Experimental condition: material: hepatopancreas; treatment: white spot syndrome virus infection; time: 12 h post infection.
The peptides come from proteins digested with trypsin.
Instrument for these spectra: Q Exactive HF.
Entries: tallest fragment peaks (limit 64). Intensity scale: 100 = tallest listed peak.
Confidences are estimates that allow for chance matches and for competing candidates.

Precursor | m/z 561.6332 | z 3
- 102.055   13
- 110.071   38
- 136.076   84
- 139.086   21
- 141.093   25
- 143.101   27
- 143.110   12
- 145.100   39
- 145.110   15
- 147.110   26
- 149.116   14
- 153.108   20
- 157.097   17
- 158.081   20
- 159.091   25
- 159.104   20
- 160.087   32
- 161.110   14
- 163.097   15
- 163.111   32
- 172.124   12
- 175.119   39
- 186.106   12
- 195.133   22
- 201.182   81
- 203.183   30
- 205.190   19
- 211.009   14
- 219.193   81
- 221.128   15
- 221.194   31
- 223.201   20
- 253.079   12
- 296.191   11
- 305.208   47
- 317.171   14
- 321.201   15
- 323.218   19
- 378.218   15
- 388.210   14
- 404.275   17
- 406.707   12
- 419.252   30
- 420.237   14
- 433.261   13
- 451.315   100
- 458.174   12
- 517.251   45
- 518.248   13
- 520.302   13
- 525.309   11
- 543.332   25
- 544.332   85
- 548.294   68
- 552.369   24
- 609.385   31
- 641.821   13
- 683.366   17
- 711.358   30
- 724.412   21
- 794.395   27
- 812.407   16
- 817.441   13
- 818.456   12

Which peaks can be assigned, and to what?
mz,ion
451.315,y1 +K(itraq8)
552.369,y2 +T
609.385,y3 +G
724.412,y4 +D
419.252,b1 +(itraq8)-N
548.294,b2 +E
711.358,b3 +Y
812.407,b4 +T
296.191,y3-H2O++
794.395,b4-H2O
520.302,a2
683.366,a3
102.055,imm(E)
136.076,imm(Y)

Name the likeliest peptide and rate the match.
(itraq8)-NEYTFDGTK(itraq8) 99%

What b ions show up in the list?
b1, b2, b3 and b4.

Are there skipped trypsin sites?
Zero missed sites.

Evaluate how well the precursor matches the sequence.
m/z calculated: 561.6330. Resulting error: +0.3 ppm.

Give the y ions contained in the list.
y1, y2, y3 and y4.